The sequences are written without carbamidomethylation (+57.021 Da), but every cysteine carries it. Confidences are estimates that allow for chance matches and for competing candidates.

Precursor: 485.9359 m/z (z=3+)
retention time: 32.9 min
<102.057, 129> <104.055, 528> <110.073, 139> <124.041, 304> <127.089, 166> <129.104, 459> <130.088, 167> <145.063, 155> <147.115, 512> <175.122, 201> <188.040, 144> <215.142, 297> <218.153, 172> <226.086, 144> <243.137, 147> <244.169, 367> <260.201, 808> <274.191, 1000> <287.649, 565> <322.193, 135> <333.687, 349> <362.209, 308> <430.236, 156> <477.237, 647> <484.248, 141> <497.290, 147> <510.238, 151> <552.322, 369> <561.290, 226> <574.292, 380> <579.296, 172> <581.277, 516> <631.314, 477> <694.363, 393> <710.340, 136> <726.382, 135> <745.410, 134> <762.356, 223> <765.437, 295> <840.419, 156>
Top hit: LEQLVEEGKPN[Deamidated]AK
Confidence in the match: toss-up
Precursor neutral mass: 1454.786 Da
Assignments: 130.09: y1-NH3, 147.12: y1, 215.14: a2, 218.15: y2, 243.14: b2, 430.24: y4, 726.38: y7-H2O

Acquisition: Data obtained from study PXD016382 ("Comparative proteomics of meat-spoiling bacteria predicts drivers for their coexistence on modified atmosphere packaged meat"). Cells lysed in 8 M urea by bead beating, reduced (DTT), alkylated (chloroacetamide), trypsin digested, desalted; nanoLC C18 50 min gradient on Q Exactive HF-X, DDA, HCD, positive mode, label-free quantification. The sample: material: bacterial cells; medium: meat simulation medium; time: exponential growth phase. Digestion protease: trypsin. Instrument used: Q Exactive HF-X. Fragmentation used: HCD.